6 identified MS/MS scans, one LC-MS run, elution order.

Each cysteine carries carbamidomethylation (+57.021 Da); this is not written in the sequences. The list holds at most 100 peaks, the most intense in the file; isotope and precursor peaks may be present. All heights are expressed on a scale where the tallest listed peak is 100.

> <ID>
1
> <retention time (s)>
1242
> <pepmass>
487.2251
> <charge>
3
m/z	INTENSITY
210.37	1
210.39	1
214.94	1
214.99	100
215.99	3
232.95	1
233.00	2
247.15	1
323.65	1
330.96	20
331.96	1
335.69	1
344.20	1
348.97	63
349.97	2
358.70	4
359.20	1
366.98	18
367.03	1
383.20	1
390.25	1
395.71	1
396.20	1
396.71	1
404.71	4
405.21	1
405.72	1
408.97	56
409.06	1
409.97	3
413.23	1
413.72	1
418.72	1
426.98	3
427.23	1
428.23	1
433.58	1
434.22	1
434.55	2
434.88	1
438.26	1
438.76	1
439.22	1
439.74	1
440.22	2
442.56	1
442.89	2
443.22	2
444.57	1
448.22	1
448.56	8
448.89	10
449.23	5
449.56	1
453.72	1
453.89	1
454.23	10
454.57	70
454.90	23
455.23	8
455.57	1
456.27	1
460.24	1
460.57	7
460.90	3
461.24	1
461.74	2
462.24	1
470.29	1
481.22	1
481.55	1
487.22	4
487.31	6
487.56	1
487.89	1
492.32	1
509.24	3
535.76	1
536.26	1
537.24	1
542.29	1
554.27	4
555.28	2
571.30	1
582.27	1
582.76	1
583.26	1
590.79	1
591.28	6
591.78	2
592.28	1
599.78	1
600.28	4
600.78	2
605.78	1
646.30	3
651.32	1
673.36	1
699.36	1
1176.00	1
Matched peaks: 383.20 y3, 440.22 y4, 554.27 b4, 358.70 b5^2, 427.23 b6^2, 509.24 y5-H3PO4, 646.30 y6-H3PO4, 323.65 y6-H3PO4^2, 404.71 y7-H3PO4^2, 535.76 y9-H3PO4^2, 600.28 y10-H3PO4^2, 536.26 b4-H2O, 537.24 b4-NH3, 699.36 b5-NH3, 418.72 b6-NH3^2, 461.74 b7-H3PO4^2, 591.28 b10-H3PO4^2, 454.57 precursor-H3PO4^3, 481.22 precursor-H2O^3, 481.55 precursor-NH3^3, 487.22 precursor^3, 359.20 b5^2 13C, 405.21 y7-H3PO4^2 13C, 454.90 precursor-H3PO4^3 13C, 455.23 precursor-H3PO4^3 13C2, 455.57 precursor-H3PO4^3 13C3, 462.24 b7-H3PO4^2 13C, 487.56 precursor^3 13C, 487.89 precursor^3 13C2, 555.28 b4 13C, 591.78 b10-H3PO4^2 13C, 592.28 b10-H3PO4^2 13C2, 600.78 y10-H3PO4^2 13C
Putative peptide: R(+6.02)EFDR(+6.02)HS(+79.97)GSDR(+6.02) - 0.90
Modified residues: a heavy SILAC label on R1, a heavy SILAC label on R5, phosphorylation on S7 and a heavy SILAC label on R11 | Matched intensity: 31% | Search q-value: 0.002 | Protein: SERPINE1 mRNA-binding protein 1 (SERBP1, Q8NC51) | Neutral mass: 1458.653 Da | Stretches of unproven order: R1-D4, S9-R11

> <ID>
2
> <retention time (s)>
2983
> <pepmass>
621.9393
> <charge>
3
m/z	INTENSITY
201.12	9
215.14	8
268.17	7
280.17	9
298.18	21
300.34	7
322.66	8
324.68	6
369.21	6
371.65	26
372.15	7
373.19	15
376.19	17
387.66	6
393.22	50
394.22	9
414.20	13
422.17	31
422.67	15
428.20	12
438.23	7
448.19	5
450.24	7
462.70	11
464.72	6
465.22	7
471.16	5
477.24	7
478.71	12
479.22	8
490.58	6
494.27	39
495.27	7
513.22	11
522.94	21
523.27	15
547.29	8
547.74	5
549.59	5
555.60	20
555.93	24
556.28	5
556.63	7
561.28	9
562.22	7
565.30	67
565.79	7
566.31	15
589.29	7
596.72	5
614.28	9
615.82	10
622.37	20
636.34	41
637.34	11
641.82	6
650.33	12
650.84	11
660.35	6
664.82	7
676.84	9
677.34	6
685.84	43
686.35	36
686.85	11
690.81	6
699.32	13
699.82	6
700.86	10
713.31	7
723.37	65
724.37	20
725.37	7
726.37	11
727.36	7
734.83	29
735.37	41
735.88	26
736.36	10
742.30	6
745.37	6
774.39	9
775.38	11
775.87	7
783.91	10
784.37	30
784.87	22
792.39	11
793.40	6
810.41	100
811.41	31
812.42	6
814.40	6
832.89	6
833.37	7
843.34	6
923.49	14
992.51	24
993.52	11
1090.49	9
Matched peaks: 393.22 y3, 494.27 y4, 565.30 y5, 636.34 y6, 723.37 y7, 810.41 y8, 923.49 y9, 1090.49 y10, 298.18 b3, 369.21 b4, 387.66 b7^2, 471.16 b8^2, 376.19 y3-NH3, 477.24 y4-NH3, 792.39 y8-H2O, 992.51 y10-H3PO4, 615.82 y12-H3PO4^2, 699.32 y13-H3PO4^2, 734.83 y14-H3PO4^2, 784.37 y15-H3PO4^2, 832.89 y16-H3PO4^2, 280.17 b3-H2O, 438.23 b5-H3PO4, 843.34 b8-H3PO4, 422.17 b8-H3PO4^2, 478.71 b9-H3PO4^2, 562.22 b10-H2O^2, 589.29 precursor-H3PO4^3, 201.12 int IS, 268.17 int PVA, 394.22 y3 13C, 422.67 b8-H3PO4^2 13C, 495.27 y4 13C, 566.31 y5 13C, 637.34 y6 13C, 699.82 y13-H3PO4^2 13C, 724.37 y7 13C, 725.37 y7 13C2, 784.87 y15-H3PO4^2 13C, 793.40 y8-H2O 13C, 811.41 y8 13C, 812.42 y8 13C2, 993.52 y10-H3PO4 13C
Putative peptide: TPVAS(+79.97)THS(+79.97)ISSAATPDR(+6.02) - 0.85; alternatively TPVAST(+79.97)HS(+79.97)ISSAATPDR(+6.02) - 0.10
The doubt is over which residue is modified.
Modified residues: phosphorylation on S5, phosphorylation on S8 and a heavy SILAC label on R17 | Matched intensity: 56% | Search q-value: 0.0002 | Protein: MAP/microtubule affinity-regulating kinase 3 (MARK3, P27448) | Neutral mass: 1862.796 Da | Stretches of unproven order: T1-V3, S5-H7, P15-R17

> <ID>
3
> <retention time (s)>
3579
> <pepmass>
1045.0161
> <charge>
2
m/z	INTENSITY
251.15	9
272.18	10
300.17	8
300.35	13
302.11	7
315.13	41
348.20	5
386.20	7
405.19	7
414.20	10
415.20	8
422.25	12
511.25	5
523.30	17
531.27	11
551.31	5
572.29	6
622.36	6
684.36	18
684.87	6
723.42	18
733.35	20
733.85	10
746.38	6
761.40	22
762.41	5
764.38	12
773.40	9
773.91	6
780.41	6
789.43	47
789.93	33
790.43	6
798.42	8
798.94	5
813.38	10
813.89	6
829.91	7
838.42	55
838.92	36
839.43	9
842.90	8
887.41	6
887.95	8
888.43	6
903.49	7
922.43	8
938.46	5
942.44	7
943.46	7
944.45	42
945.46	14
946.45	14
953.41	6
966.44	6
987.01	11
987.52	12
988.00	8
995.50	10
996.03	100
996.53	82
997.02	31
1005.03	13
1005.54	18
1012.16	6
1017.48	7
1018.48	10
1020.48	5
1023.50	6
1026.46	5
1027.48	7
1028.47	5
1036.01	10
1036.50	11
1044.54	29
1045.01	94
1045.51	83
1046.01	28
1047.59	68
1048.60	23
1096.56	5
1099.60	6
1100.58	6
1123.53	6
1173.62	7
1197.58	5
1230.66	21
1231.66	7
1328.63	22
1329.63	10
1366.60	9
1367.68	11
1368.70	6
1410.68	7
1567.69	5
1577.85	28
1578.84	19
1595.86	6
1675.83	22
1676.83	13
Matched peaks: 422.25 y4, 523.30 y5, 622.36 y6, 723.42 y7, 1047.59 y10, 1328.63 y13, 733.35 y14^2, 1675.83 y16, 838.42 y16^2, 887.95 y17^2, 315.13 b3, 414.20 b4, 511.25 b5, 761.40 b7, 1366.60 b13, 348.20 y3-NH3, 1197.58 y11-NH3, 1173.62 y12-H3PO4, 1230.66 y13-H3PO4, 684.36 y14-H3PO4^2, 1577.85 y16-H3PO4, 789.43 y16-H3PO4^2, 829.91 y16-NH3^2, 943.46 y18-NH3^2, 944.45 b10-H3PO4, 386.20 a4, 996.03 precursor-H3PO4^2, 1036.01 precursor-H2O^2, 1045.01 precursor^2, 251.15 int LH, 684.87 y14-H3PO4^2 13C, 733.85 y14^2 13C, 762.41 b7 13C, 789.93 y16-H3PO4^2 13C, 790.43 y16-H3PO4^2 13C2, 838.92 y16^2 13C, 945.46 b10-H3PO4 13C, 996.53 precursor-H3PO4^2 13C, 997.02 precursor-H3PO4^2 13C2, 1036.50 precursor-H2O^2 13C, 1045.51 precursor^2 13C, 1046.01 precursor^2 13C2, 1048.60 y10 13C, 1231.66 y13-H3PO4 13C, 1329.63 y13 13C, 1578.84 y16-H3PO4 13C, 1676.83 y16 13C
Putative peptide: GEQVPLHGGS(+79.97)PQVTVTGPSR(+6.02) - 0.99
Modified residues: phosphorylation on S10 and a heavy SILAC label on R20 | Matched intensity: 73% | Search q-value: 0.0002 | Protein: MLX-interacting protein (MLXIP, Q9HAP2) | Neutral mass: 2088.018 Da | Stretches of unproven order: G1-Q3, G8-S10, P11-V13, G17-R20

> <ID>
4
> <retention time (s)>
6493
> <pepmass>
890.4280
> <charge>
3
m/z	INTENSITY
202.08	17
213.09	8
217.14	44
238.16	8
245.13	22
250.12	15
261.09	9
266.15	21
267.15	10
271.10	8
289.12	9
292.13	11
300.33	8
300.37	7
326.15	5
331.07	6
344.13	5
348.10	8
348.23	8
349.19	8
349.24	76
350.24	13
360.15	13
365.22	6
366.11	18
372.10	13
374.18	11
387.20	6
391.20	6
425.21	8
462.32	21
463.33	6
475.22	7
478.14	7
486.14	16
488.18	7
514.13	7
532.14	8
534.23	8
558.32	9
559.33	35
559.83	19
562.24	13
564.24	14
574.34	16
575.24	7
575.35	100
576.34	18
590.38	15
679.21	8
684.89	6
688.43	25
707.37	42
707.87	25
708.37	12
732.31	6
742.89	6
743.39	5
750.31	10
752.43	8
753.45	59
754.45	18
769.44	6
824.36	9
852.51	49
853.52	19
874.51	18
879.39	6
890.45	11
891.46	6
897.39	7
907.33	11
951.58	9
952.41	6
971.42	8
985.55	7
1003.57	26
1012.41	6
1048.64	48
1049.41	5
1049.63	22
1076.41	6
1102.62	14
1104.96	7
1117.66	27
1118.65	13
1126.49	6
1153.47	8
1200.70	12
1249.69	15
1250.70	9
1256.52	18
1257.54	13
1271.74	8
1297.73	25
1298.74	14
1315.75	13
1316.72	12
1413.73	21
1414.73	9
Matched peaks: 349.24 y3, 462.32 y4, 590.38 y5, 753.45 y6, 852.51 y7, 951.58 y8, 1048.64 y9, 1413.73 y12, 707.37 y12^2, 742.89 y13^2, 245.13 b2, 374.18 b3, 475.22 b4, 750.31 b7, 897.39 b8, 1256.52 b12, 1117.66 y10-H3PO4, 559.33 y10-H3PO4^2, 1315.75 y12-H3PO4, 732.31 b7-H2O, 879.39 b8-H2O, 217.14 a2, 202.08 int SN, 261.09 int ME, 271.10 int SSN-H2O, 289.12 int SSN, 292.13 int YQ, 348.10 int PTS(+79.97)-H2O, 360.15 int SSNA, 366.11 int PTS(+79.97), 391.20 int VYQ, 350.24 y3 13C, 463.33 y4 13C, 559.83 y10-H3PO4^2 13C, 707.87 y12^2 13C, 708.37 y12^2 13C2, 743.39 y13^2 13C, 754.45 y6 13C, 853.52 y7 13C, 1049.63 y9 13C, 1257.54 b12 13C, 1414.73 y12 13C
Putative peptide: LMETSMGFSSNAPTS(+79.97)PVVYQLPTK(+4.03) - 0.99
Modified residues: phosphorylation on S15 and a SILAC label on K24 | Matched intensity: 54% | Protein: MAX gene-associated protein (MGA, Q8IWI9) | Neutral mass: 2668.262 Da | Stretches of unproven order: L1-M2, S5-G7, S9-N11, P13-S15, P22-K24

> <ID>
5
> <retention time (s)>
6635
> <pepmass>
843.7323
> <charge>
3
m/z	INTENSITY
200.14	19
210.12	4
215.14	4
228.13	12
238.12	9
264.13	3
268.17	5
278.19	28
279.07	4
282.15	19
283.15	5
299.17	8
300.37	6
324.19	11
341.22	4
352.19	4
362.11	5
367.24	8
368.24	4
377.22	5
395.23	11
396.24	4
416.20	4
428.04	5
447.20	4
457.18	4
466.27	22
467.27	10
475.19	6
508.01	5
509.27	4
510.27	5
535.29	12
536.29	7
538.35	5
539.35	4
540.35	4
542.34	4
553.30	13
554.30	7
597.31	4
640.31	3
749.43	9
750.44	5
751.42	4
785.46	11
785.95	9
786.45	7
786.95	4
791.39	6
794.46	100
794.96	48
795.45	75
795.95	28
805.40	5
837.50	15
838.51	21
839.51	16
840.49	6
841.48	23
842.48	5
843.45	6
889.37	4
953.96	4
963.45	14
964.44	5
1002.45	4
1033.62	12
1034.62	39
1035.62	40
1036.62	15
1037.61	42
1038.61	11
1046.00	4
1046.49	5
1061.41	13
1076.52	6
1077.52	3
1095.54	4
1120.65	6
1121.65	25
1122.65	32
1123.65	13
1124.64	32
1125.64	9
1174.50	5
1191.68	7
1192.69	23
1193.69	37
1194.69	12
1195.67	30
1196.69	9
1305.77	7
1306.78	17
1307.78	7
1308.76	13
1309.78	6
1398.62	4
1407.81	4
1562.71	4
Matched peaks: 278.19 y2, 889.37 y7, 1061.41 y9, 1174.50 y10, 1002.45 y17^2, 228.13 b2, 341.22 b3, 510.27 y4-H3PO4, 597.31 y5-H3PO4, 791.39 y7-H3PO4, 963.45 y9-H3PO4, 1076.52 y10-H3PO4, 1398.62 y12-H2O, 1562.71 y14-H3PO4, 1046.00 y19-H3PO4^2, 210.12 b2-H2O, 324.19 b3-NH3, 509.27 b5-NH3, 640.31 b6-NH3, 1095.54 b10-H2O, 200.14 a2, 964.44 y9-H3PO4 13C, 1077.52 y10-H3PO4 13C
Putative peptide: QVLGQMVIDEELLGDGHSYS(+79.97)PR(+6.02) - 0.90; alternatively QVLGQMVIDEELLGDGHS(+79.97)YSPR(+6.02) - 0.05
The doubt is over which residue is modified.
Modified residues: phosphorylation on S20 and a heavy SILAC label on R22 | Matched intensity: 14% | Protein: Proteasome subunit beta type-4 (PSMB4, P28070) | Neutral mass: 2528.175 Da | Stretches of unproven order: Q1-V2, G4-Q5, M6-L12, G14-D15, G16-S20, P21-R22

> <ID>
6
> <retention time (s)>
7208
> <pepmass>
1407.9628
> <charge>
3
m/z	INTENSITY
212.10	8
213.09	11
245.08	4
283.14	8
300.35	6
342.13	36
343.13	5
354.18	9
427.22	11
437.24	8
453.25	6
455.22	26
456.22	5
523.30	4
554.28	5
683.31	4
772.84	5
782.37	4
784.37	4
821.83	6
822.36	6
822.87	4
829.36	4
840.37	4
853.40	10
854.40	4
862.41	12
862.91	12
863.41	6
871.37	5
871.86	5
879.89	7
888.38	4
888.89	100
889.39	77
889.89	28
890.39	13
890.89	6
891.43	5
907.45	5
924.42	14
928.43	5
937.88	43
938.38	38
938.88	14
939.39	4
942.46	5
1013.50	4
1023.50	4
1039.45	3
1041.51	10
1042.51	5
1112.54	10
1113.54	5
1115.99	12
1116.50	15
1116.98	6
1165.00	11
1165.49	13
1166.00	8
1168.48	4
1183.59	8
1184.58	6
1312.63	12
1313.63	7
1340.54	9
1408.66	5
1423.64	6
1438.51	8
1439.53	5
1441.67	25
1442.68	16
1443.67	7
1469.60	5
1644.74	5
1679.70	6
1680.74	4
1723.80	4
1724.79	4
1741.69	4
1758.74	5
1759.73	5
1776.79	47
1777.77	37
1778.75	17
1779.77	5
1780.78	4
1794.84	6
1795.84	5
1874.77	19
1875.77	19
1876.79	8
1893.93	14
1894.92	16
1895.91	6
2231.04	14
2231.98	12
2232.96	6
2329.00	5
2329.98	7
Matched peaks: 784.37 y6, 1438.51 y12, 1874.77 y16, 937.88 y16^2, 2329.00 y20, 1165.00 y20^2, 942.46 b9, 1041.51 b10, 1112.54 b11, 1183.59 b12, 1312.63 b13, 1441.67 b14, 1723.80 b17, 1794.84 b18, 1893.93 b19, 853.40 y7-H3PO4, 1039.45 y9-H3PO4, 1168.48 y10-H3PO4, 1340.54 y12-H3PO4, 1469.60 y13-H3PO4, 1679.70 y15-H3PO4, 840.37 y15-H3PO4^2, 1776.79 y16-H3PO4, 888.89 y16-H3PO4^2, 1115.99 y20-H3PO4^2, 924.42 b9-H2O, 1023.50 b10-H2O, 1423.64 b14-H2O, 212.10 int PN, 213.09 int PD, 245.08 int DE, 283.14 int PNA, 342.13 int PDE, 354.18 int PNAA, 437.24 int EIPP, 453.25 int PNAAV, 455.22 int PDEI, 343.13 int PDE 13C, 456.22 int PDEI 13C, 854.40 y7-H3PO4 13C, 889.39 y16-H3PO4^2 13C, 889.89 y16-H3PO4^2 13C2, 890.39 y16-H3PO4^2 13C3, 938.38 y16^2 13C, 938.88 y16^2 13C2, 939.39 y16^2 13C3, 1042.51 b10 13C, 1113.54 b11 13C, 1116.50 y20-H3PO4^2 13C, 1184.58 b12 13C, 1313.63 b13 13C, 1442.68 b14 13C, 1443.67 b14 13C2, 1795.84 b18 13C, 1875.77 y16 13C, 1894.92 b19 13C, 1895.91 b19 13C2
Putative peptide: LGLGIDEDEVAAEEPNAAVPDEIPPLEGDEDAS(+79.97)R(+6.02)MEEVD - 0.99
Modified residues: phosphorylation on S33 and a heavy SILAC label on R34 | Matched intensity: 73% | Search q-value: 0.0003 | Protein: Heat shock protein HSP 90-beta (HSP90AB1, P08238) | Neutral mass: 4220.867 Da | Stretches of unproven order: L1-E9, P15-A17, P20-I23, P24-E27, G28-S33, R34-D39

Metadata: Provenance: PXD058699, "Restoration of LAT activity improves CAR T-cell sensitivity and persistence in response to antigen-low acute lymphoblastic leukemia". The material is from Homo sapiens. Sample conditions: strain: Jurkat (CD22BBz CAR clone) co-incubated with NALM6; material: cells; time: 15 min co-incubation; extract: phosphopeptides (TiO2 and Fe-NTA enrichment); fraction: high pH fraction 11. For digestion, trypsin was used. The peptide ions were fragmented by HCD; the mass spectrometer was Q Exactive HF-X.